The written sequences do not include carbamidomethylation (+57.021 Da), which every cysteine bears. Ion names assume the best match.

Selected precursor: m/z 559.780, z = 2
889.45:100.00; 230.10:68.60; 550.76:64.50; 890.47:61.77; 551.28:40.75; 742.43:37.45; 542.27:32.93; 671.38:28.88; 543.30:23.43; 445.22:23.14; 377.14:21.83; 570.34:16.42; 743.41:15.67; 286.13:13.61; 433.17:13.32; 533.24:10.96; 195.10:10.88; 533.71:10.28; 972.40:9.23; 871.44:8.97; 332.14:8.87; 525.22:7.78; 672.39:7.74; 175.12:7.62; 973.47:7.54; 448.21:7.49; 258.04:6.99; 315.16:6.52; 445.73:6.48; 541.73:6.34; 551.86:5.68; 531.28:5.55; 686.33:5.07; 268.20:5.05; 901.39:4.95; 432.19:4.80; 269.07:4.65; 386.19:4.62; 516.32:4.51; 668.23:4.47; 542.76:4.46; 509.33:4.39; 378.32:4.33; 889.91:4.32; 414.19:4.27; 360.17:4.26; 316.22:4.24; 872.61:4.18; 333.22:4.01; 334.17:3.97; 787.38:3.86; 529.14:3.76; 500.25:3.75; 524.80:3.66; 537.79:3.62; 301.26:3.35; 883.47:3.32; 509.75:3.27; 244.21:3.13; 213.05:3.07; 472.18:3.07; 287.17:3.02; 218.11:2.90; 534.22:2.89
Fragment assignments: 218.11 = y2, 332.14 = y3, 433.17 = y4, 570.34 = y5, 286.13 = y5 2+, 671.38 = y6, 742.43 = y7, 889.45 = y8, 445.22 = y8 2+, 509.33 = y9 2+, 230.10 = b2, 377.14 = b3, 448.21 = b4, 686.33 = b6, 787.38 = b7, 901.39 = b8, 972.40 = b9, 315.16 = y3-NH3, 871.44 = y8-H2O, 213.05 = b2-NH3, 360.17 = b3-NH3, 531.28 = b5-H2O, 668.23 = b6-H2O, 883.47 = b8-H2O, 550.76 = prec-H2O 2+, 378.32 = b3 isotope, 672.39 = y6 isotope, 743.41 = y7 isotope, 872.61 = y8-H2O isotope
Peptide candidates:
1. TQFATHTNAK (99%)
Modifications: none
Calculated monoisotopic mass: 1117.5516 Da
Intensity explained: 61%
Backbone bonds with an ion: 9 of 9
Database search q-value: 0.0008
Source protein: H(+)-exporting diphosphatase (AB1Y20_003728, A0AB34J831)
Location: 569-578
Organism: Prymnesium parvum
Measured neutral mass: 1117.545 Da
Residues whose order the peaks leave open: none

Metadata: Organism: Prymnesium parvum. Sample conditions: strain: 12B1; material: lyophilized cell pellet; extract: tryptic peptides (urea/SDS lysate). Cleaved with trypsin. Spectra were acquired by CID fragmentation; the instrument was Orbitrap Fusion. Low-resolution MS/MS; allow 0.5 m/z on fragment masses.